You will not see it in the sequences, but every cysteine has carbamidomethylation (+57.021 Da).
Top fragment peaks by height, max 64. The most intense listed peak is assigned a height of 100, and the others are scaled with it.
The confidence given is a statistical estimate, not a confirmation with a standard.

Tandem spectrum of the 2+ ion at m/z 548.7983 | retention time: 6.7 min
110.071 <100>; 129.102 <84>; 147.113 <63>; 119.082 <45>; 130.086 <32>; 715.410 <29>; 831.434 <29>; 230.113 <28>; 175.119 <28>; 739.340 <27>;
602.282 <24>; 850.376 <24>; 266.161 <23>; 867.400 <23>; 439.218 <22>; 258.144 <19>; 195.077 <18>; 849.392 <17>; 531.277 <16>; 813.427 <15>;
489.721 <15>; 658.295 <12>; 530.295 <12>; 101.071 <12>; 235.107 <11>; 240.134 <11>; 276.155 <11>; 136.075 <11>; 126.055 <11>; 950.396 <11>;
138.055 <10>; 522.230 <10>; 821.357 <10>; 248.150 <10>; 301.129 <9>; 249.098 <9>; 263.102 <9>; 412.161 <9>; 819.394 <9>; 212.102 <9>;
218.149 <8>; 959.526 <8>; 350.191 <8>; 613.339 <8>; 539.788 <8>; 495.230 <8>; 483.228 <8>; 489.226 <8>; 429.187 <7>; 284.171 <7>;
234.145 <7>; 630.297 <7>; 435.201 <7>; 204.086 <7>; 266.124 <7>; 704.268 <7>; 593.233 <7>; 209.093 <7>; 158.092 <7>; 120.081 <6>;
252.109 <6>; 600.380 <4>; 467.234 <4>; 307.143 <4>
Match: HKTGLFEHK (95%)
Elemental formula: C50H77N15O13; Calculated monoisotopic mass: 1095.5825 Da; Error: -0.4 ppm; Explained intensity: 37%; Bond coverage: 4 of 8; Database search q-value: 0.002; Protein match: Ankyrin-2 (ANK2, Q01484); Location: 2006-2014
Fragment annotation:
110.071 <100> "Imm-H"; 129.102 <84> "y1-H2O+"; 147.113 <63> "y1+"; 119.082 <45> "?"; 130.086 <32> "y1-NH3+"; 715.410 <29> "?"; 831.434 <29> "y7+"; 230.113 <28> "?"; 175.119 <28> "?"; 739.340 <27> "?";
602.282 <24> "?"; 850.376 <24> "?"; 266.161 <23> "b2+"; 867.400 <23> "?"; 439.218 <22> "?"; 258.144 <19> "?"; 195.077 <18> "?"; 849.392 <17> "?"; 531.277 <16> "?"; 813.427 <15> "b7+";
489.721 <15> "?"; 658.295 <12> "?"; 530.295 <12> "?"; 101.071 <12> "?"; 235.107 <11> "?"; 240.134 <11> "?"; 276.155 <11> "?"; 136.075 <11> "?"; 126.055 <11> "?"; 950.396 <11> "?";
138.055 <10> "?"; 522.230 <10> "?"; 821.357 <10> "?"; 248.150 <10> "b2-H2O+"; 301.129 <9> "?"; 249.098 <9> "?"; 263.102 <9> "?"; 412.161 <9> "?"; 819.394 <9> "?"; 212.102 <9> "?";
218.149 <8> "?"; 959.526 <8> "y8+"; 350.191 <8> "?"; 613.339 <8> "?"; 539.788 <8> "prec-H2O++"; 495.230 <8> "?"; 483.228 <8> "?"; 489.226 <8> "?"; 429.187 <7> "?"; 284.171 <7> "y2+";
234.145 <7> "?"; 630.297 <7> "?"; 435.201 <7> "?"; 204.086 <7> "?"; 266.124 <7> "?"; 704.268 <7> "?"; 593.233 <7> "?"; 209.093 <7> "?"; 158.092 <7> "?"; 120.081 <6> "Imm-F";
252.109 <6> "?"; 600.380 <4> "?"; 467.234 <4> "b8-NH3++"; 307.143 <4> "?"
Likely also present: TQQHYYEK [z=2] - 230.11 is b2+ | 276.16 is y2+ | 439.22 is y3+ | 495.23 is b4+ | 602.28 is y4+ | 658.30 is b5+ | 739.34 is y5+ | 821.36 is b6+ | 867.40 is y6+ | 950.40 is b7+

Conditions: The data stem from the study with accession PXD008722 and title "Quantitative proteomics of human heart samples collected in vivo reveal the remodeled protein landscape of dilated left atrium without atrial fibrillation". Derived from Homo sapiens. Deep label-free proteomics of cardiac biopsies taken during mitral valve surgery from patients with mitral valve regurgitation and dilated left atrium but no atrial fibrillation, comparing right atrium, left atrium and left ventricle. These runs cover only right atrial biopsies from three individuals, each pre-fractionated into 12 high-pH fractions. Sample conditions: material: right atrium biopsy; clinical group: mitral valve regurgitation; fraction: 9. Digested with trypsin. Instrument = Q Exactive; fragmentation = HCD.